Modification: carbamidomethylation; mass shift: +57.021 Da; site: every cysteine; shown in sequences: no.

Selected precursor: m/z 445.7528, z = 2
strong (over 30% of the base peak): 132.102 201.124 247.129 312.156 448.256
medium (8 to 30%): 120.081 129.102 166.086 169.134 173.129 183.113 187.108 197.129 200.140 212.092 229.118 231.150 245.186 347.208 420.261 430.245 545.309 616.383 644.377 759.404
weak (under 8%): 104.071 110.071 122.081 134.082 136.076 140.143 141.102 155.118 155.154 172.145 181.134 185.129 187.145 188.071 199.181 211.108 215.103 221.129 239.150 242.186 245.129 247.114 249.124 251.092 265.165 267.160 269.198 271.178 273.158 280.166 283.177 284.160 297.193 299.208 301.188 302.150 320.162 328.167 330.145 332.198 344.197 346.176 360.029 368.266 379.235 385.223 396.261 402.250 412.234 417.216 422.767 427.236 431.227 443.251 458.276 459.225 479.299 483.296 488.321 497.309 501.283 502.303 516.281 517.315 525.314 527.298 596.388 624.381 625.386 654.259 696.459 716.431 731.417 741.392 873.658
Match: KATFPVDL [99%]
PTMs: none; Calculated mass: 889.4909 Da; Mass error: +0.1 ppm; Intensity explained: 63%; Protein match: HORMA domain-containing protein (him-3, G5EBG0); Organism: Caenorhabditis elegans; Residues whose order the peaks leave open: K1-A2
Assigned peaks: imm. F = 120.081 | y1 = 132.102 | PV-CO internal = 169.134 | a2 = 172.145 | b2-NH3 = 183.113 | VD-CO internal = 187.108 | PV internal = 197.129 | b2 = 200.140 | VD internal = 215.103 | TF-CO internal = 221.129 | y2-H2O = 229.118 | FP internal = 245.129 | y2 = 247.129 | TF internal = 249.124 | b5^2 = 273.158 | b3-H2O = 283.177 | b3-NH3 = 284.160 | b3 = 301.188 | ATF-H2O internal = 302.150 | PVD internal = 312.156 | ATF internal = 320.162 | TFP-H2O internal = 328.167 | FPV internal = 344.197 | TFP internal = 346.176 | ATFP internal = 417.216 | a4 = 420.261 | b4-H2O = 430.245 | b4-NH3 = 431.227 | y4 = 443.251 | b4 = 448.256 | FPVD internal = 459.225 | a5 = 517.315 | b5-H2O = 527.298 | b5 = 545.309 | a6 = 616.383 | b6 = 644.377 | b7-H2O = 741.392 | b7 = 759.404

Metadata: Taxonomy: Caenorhabditis elegans. Enzyme: chymotrypsin.